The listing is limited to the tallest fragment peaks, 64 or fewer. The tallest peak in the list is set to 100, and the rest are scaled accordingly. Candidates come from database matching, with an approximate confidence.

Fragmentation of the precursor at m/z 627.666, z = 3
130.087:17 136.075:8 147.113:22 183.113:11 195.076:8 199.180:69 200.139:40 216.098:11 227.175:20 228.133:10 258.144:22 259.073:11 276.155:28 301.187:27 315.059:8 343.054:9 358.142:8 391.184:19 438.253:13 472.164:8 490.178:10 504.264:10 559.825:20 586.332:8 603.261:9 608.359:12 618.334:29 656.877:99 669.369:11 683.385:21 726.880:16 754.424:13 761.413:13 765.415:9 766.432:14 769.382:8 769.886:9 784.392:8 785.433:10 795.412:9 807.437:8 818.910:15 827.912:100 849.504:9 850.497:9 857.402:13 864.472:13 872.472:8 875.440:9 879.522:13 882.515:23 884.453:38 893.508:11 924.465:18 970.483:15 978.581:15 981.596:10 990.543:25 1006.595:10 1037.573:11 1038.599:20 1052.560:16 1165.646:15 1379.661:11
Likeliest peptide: ILSDDTALKEYKIDEK
Match confidence: confident, 99%
Mods: none
Monoisotopic mass: 1879.9779 Da
Cleavages seen: 12 of 15
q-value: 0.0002
Labelled peaks:
m/z 130.087: y1-NH3
m/z 136.075: imm Y
m/z 147.113: y1
m/z 199.180: a2
m/z 227.175: b2
m/z 258.144: y2-H2O
m/z 276.155: y2
m/z 391.184: y3
m/z 504.264: y4
m/z 669.369: y11^2
m/z 726.880: y12^2
m/z 784.392: y13^2
m/z 818.910: y14-H2O^2
m/z 827.912: y14^2
m/z 875.440: y15-H2O^2
m/z 884.453: y15^2
m/z 924.465: y7
m/z 1052.560: y8
m/z 1165.646: y9
Likely co-fragmented peptide: NLPPSGTVSSSGIPPHVKAPVSQPR, 4+, precursor 628.09. Ions: b2 228.133, y5 586.332, y6 683.385, y7 754.424, y8 882.515

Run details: Source organism: Mus musculus. Recorded for this sample: strain: NRAS-mutated mouse melanoma cells; material: cultured melanoma cells; medium: HAM F-12 with 10% fetal bovine serum; extract: anti-ARAF immunoprecipitation, on-bead tryptic digest. Enzyme: trypsin. The spectra come from Q Exactive HF-X, and fragmentation was by HCD.